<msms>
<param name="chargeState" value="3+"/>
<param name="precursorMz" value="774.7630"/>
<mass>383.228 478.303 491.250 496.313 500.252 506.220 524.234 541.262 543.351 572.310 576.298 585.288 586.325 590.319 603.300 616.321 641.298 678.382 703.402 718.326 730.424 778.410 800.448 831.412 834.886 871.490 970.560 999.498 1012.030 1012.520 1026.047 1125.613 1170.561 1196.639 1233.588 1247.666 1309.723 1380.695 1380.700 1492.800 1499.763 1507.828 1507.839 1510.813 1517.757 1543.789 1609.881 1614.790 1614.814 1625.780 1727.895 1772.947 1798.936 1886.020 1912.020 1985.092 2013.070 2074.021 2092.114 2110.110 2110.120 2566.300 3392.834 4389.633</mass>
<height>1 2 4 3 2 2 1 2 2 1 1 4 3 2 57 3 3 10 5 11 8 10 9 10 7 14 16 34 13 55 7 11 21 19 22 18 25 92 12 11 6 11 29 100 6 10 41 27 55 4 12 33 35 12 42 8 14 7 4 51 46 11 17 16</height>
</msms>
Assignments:
y5 603.300
y6 +D 718.326
y7 +L 831.412
y9 +PA 999.498
y9^2+ 500.252
y11 +GN 1170.561
y13 +PL 1380.700
y14 +H 1517.757
y15 +P 1614.814
y16 +I 1727.895
y17 +A 1798.936
y18 +I 1912.020
y19 +T 2013.070
y20 +P 2110.120
y5-H2O 585.288
y9-H2O^2+ 491.250
y14-H2O 1499.763
y20-H2O 2092.114
int(PTIA) 383.228
int(PTIAI) 496.313
int(PHPLGN) 616.321
Putative peptide: IVPTIAIPHPLGNPALDPTEEK
Chance of being right: 0.99
Close rivals: none found
Elemental formula: C106H172N26O32; Mass error: +1.8 ppm; Backbone bonds with an ion: 13 of 21; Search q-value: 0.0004; Source protein: Glycine reductase complex component B gamma subunit (Selenocysteine) (grdB, Q185M3); Protein's organism: Clostridioides difficile; Neutral mass: 2321.267 Da; Stretches of unproven order: I1-V2, P10-L11, G12-N13, P14-A15, P18-K22

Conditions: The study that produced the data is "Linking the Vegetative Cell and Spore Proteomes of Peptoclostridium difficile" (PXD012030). organism=Clostridioides difficile 630. Bead-beating lysis, reduction/alkylation, Lys-C/trypsin digestion, C18 desalting, ZIC-HILIC fractionation into 10 fractions; nanoLC C18 (120 min gradient) on Apex Ultra 7 T FT-ICR, data-dependent MS/MS; 15N metabolic labelling of vegetative cells. Conditions of this sample: strain: 630; method: 15N metabolic labelling; ZIC-HILIC fractionation; nanoLC FT-ICR MS/MS. Proteins were subjected to digestion with trypsin.